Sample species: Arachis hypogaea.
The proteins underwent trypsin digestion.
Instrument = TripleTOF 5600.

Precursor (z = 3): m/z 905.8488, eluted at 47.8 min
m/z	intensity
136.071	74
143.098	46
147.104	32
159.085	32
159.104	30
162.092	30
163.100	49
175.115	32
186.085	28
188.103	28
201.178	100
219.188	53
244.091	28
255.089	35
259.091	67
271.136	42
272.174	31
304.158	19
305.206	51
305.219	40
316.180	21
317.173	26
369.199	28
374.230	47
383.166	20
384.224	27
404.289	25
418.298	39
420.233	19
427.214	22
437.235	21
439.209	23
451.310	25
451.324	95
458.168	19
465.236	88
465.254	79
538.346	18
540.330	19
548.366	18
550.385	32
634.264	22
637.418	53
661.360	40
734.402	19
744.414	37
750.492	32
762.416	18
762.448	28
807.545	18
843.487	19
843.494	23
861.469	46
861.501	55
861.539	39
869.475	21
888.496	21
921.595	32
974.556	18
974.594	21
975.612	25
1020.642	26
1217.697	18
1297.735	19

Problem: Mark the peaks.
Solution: y1 +K[iTRAQ8plex] at 451.324, y2 +V at 550.385, y3 +S at 637.418, y4 +I at 750.492, y7 +VNG at 1020.642, b1 +[iTRAQ8plex]-C[Carbamidomethyl] at 465.236, b3 +PV at 661.360, b4 +T at 762.416, b5 +V at 861.469, b6 +L at 974.556, b4-H2O at 744.414, VNG internal at 271.136, VNGI internal at 384.224

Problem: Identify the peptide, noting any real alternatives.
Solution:
* [iTRAQ8plex]-C[Carbamidomethyl]PVTVLQDYSEVVNGISVK[iTRAQ8plex] [99%]